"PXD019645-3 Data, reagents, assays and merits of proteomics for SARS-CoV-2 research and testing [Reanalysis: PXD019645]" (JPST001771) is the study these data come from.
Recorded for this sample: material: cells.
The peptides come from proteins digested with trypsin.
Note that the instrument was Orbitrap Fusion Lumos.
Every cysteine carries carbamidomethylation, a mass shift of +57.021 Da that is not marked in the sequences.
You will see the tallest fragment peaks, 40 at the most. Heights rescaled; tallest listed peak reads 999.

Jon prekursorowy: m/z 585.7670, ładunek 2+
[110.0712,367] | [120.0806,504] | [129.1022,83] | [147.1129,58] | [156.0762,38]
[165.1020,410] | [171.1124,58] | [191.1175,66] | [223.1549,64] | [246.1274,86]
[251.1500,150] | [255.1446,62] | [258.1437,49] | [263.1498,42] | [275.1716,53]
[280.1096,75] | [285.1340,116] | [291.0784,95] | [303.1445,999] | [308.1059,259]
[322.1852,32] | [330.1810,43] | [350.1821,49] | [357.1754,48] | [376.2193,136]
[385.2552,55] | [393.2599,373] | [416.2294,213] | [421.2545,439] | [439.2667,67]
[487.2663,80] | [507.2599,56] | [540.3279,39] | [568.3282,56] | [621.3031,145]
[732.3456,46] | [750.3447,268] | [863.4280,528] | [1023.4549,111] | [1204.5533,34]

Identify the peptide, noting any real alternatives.
FCLENMTQK
Conf.: secure
Competing matches: none in contention

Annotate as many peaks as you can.
ion	m/z
Imm-F	120.0806
y(1)-H2O+	129.1022
y(1)+	147.1129
y(2)-NH3+	258.1437
y(2)+	275.1716
a(2)+	280.1096
b(2)+	308.1059
LEN internal	357.1754
y(3)+	376.2193
y(4)+	507.2599
y(5)+	621.3031
y(6)+	750.3447
y(7)+	863.4280
y(8)+	1023.4549

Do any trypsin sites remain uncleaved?
None were missed.